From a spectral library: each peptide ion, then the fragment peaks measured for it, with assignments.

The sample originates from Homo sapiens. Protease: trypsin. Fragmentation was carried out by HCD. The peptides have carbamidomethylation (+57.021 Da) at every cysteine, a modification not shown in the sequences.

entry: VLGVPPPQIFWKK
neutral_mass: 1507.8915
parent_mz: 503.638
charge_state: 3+
peak_mz: [1140.658, 1043.604, 994.550, 962.603, 946.551, 898.418, 897.502, 866.456, 849.509, 823.422, 799.538, 799.348, 782.329, 781.337, 769.405, 721.440, 712.507, 680.378, 672.352, 660.360, 613.439, 608.356, 583.324, 570.831, 561.825, 549.252, 533.308, 522.305, 514.371, 513.300, 473.779, 461.288, 440.705, 420.223, 401.286, 400.177, 391.172, 369.250, 356.661, 342.665, 341.254, 339.201, 337.172, 315.182, 288.202, 275.208, 275.130, 270.181, 226.118, 213.160, 195.112, 186.087, 185.165, 175.119, 171.113, 167.118, 159.092, 157.097, 147.113, 136.076, 130.086, 129.102, 126.055, 120.081]
y: [114, 217, 77, 23, 260, 27, 55, 47, 23, 49, 48, 50, 23, 49, 32, 49, 52, 40, 22, 43, 165, 53, 27, 999, 32, 43, 58, 473, 142, 28, 151, 36, 24, 35, 60, 56, 91, 33, 29, 23, 87, 24, 36, 32, 32, 43, 90, 268, 42, 248, 72, 24, 605, 54, 24, 40, 49, 30, 127, 64, 72, 349, 113, 56]
ann: ["y9", "y8", null, null, "y7", null, null, null, null, null, null, null, null, null, "int(PPQIFW)", "y5", null, "int(PPPQIF)", "int(PQIFW)", null, null, "y4", "int(PPQIF)", "y9^2", null, null, "int(PPPQI)", "y8^2", null, null, "y7^2", "y3", null, "int(PPPQ)", null, null, null, "b4", null, null, "a4", "int(PQI)", null, "int(WK)", null, "y2", null, "b3", "int(PQ)", "b2", "int(PP)", null, "a2", null, "int(LG)", "int(PP-CO)", "Imm-W", "int(GV)", "y1", null, "y1-NH3", "y1-H2O", null, "Imm-F"]
Certainty: 99%

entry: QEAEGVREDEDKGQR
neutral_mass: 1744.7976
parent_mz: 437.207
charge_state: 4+
peak_mz: [1001.406, 930.383, 912.364, 801.333, 757.350, 744.855, 709.335, 700.330, 686.306, 668.304, 644.815, 636.303, 635.820, 620.757, 603.322, 566.766, 563.738, 563.245, 558.261, 557.270, 533.916, 528.247, 527.911, 498.723, 496.905, 491.233, 490.899, 488.293, 484.897, 473.226, 467.223, 432.953, 432.704, 430.212, 428.449, 428.198, 424.540, 424.197, 378.183, 366.686, 360.198, 357.679, 312.118, 303.179, 302.163, 258.107, 244.650, 241.082, 240.097, 236.139, 230.112, 226.119, 213.087, 212.103, 201.087, 195.076, 175.118, 173.092, 167.081, 155.081, 129.102, 129.066, 112.086, 102.055]
y: [82, 49, 66, 128, 68, 81, 368, 177, 130, 49, 731, 77, 49, 302, 115, 88, 55, 165, 56, 70, 255, 68, 61, 328, 596, 67, 65, 225, 96, 459, 361, 639, 683, 556, 136, 139, 51, 111, 54, 136, 999, 213, 99, 70, 260, 71, 200, 209, 71, 76, 60, 73, 228, 131, 140, 236, 139, 272, 91, 100, 588, 62, 47, 347]
ann: [null, null, null, null, null, "y13^2", "y12^2", "y12-H2O^2", null, null, "y11^2", "y11-NH3^2", null, "b11-H2O^2", "y5", "y9^2", "b10-NH3^2", "b10-H2O^2", "y9-NH3^2", null, null, null, null, "b9-H2O^2", "y13^3", null, null, "y4", null, "y12^3", null, "p-NH3^4", "p-H2O^4", "y11^3", null, null, null, "y7^2", "y9^3", "y6^2", "y3", "y6-H2O^2", "b3-NH3", "y2", "y5^2", "b2", "y4^2", "b2-NH3", "b2-H2O", "y4-NH3^2", "a2", null, null, null, "int(EA)", null, "y1", "int(EA-CO)", null, null, null, null, "Imm-R-NH3", "Imm-E"]
Certainty: 99%

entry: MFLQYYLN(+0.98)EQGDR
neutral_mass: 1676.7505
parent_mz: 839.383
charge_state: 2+
peak_mz: [1399.648, 1378.751, 1377.746, 1287.550, 1286.566, 1269.544, 1158.504, 1110.641, 1062.605, 1061.615, 995.442, 914.553, 909.887, 863.486, 843.505, 832.377, 734.449, 719.293, 702.261, 700.870, 700.362, 683.321, 673.397, 670.330, 657.836, 657.315, 655.319, 635.279, 634.779, 629.280, 604.269, 586.252, 560.316, 522.296, 520.259, 475.225, 455.196, 442.179, 439.197, 409.228, 407.263, 405.209, 397.157, 392.198, 389.216, 347.167, 336.194, 327.134, 317.144, 299.135, 294.180, 279.116, 261.158, 251.121, 242.149, 233.164, 206.099, 175.119, 147.112, 136.076, 131.118, 130.086, 129.102, 120.081]
y: [194, 126, 100, 129, 258, 219, 857, 39, 37, 87, 723, 178, 32, 46, 250, 557, 32, 953, 42, 145, 107, 120, 171, 38, 48, 36, 32, 91, 40, 33, 702, 45, 54, 39, 110, 312, 32, 41, 40, 38, 49, 68, 37, 247, 103, 44, 35, 41, 33, 82, 90, 807, 45, 999, 278, 56, 122, 267, 81, 154, 39, 56, 35, 147]
ann: ["y11", null, null, null, "y10", "y10-NH3", "y9", null, null, null, "y8", null, null, null, null, "y7", null, "y6", "y6-NH3", null, null, "b5", null, null, null, null, null, null, "y10-H2O^2", null, "y5", "y5-H2O", null, null, "b4", "y4", null, null, null, null, null, "int(LQY)", null, "b3", "int(FLQ)", "y3", null, "int(YY)", null, null, null, "b2", "int(FL)", "a2", "int(LQ)", "int(FL-CO)", null, "y1", null, "Imm-Y", null, null, null, "Imm-F"]
Certainty: 99%